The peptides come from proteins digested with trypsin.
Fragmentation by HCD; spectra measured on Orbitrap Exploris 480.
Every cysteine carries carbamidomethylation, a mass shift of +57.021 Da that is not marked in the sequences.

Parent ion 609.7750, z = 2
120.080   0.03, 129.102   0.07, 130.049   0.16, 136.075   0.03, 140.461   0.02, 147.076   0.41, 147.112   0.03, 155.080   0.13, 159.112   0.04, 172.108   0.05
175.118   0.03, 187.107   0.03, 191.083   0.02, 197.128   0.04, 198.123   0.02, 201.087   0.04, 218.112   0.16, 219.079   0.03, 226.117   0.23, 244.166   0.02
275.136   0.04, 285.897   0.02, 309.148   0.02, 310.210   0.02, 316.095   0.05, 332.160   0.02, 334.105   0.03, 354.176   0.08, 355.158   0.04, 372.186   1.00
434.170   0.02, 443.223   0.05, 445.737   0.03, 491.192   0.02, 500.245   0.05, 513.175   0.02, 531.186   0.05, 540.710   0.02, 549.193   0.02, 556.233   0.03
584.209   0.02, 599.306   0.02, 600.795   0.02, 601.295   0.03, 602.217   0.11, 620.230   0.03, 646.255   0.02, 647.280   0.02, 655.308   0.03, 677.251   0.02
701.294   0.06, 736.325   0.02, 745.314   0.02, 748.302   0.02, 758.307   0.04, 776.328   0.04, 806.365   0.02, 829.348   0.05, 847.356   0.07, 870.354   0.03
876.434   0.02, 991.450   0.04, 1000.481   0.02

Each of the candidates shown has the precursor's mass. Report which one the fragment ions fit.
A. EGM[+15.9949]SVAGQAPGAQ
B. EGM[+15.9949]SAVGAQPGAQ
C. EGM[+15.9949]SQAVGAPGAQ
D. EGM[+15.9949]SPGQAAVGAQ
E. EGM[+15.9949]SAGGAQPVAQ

C, peptide EGM[+15.9949]SQAVGAPGAQ.

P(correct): 99%
Annotation: y1-NH3 130.049, y1 147.076, internal PG 155.080, y2-NH3 201.087, y2 218.112, internal GAP 226.117, y3 275.136, b3-H2O 316.095, b3 334.105, y4-H2O 354.176, y4-NH3 355.158, y4 372.186, internal M[+15.9949]SQA 434.170, y5 443.223, y6 500.245, b5-H2O 531.186, b5 549.193, b6-CH4SO 556.233, y7 599.306, b6-H2O 602.217, b6 620.230, b7-H2O 701.294, b8-H2O 758.307, b8 776.328, b9-H2O 829.348, b9 847.356